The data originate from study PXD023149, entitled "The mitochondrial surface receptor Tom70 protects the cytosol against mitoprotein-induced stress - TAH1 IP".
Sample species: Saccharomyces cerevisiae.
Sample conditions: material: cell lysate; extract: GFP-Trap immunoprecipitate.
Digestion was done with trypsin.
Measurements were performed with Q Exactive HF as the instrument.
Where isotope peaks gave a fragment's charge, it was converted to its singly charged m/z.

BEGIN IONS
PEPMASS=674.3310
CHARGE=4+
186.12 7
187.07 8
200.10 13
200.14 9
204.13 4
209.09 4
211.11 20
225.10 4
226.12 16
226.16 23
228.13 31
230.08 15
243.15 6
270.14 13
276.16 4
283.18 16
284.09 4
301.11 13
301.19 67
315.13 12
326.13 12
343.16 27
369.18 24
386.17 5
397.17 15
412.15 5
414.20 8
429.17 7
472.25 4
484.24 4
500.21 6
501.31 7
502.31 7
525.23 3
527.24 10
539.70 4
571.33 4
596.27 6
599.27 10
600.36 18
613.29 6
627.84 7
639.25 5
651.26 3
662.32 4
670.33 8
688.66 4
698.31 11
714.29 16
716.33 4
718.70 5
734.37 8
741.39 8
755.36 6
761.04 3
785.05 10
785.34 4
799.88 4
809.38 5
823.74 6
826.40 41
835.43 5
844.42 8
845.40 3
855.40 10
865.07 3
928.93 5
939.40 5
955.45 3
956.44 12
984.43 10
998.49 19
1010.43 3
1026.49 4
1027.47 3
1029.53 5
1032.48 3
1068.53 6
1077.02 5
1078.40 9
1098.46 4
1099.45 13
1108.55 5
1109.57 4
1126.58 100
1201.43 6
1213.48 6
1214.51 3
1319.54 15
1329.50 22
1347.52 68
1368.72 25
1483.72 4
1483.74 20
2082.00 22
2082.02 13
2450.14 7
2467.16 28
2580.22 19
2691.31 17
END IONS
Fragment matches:
204.13: y2
301.19: y3
600.36: y6
844.42: y8
1029.53: y10
1126.58: y11
627.84: y12++
1368.72: y13
1483.74: y14
799.88: y15++
928.93: y17++
662.32: y18+++
2082.02: y19
1077.02: y20++
761.04: y21+++
2467.16: y23
228.13: b2
343.16: b3
414.20: b4
613.29: b6
484.24: b9++
186.12: y2-H2O
283.18: y3-H2O
826.40: y8-H2O
1109.57: y11-NH3
855.40: y16-H2O++
1068.53: y20-NH3++
2450.14: y23-NH3
211.11: b2-NH3
326.13: b3-NH3
397.17: b4-NH3
525.23: b5-NH3
596.27: b6-NH3
200.14: a2
187.07: int DA
200.10: int AQ
226.16: int PK
230.08: int ND
243.15: int NK
301.11: int NDA
315.13: int DAQ
386.17: int DAQA
429.17: int NDAQ
527.24: int PGKED
599.27: int PKEED
714.29: int PKEEDN(+0.98)
Call: LNDAQAPKEEDN(+0.98)NKPGKEDGNKPGK - moderate, 75%; else LNDAQAPKEEDNN(+0.98)KPGKEDGNKPGK - very weak, 20%
Taxon: Staphylococcus aureus
Precursor neutral mass: 2693.295 Da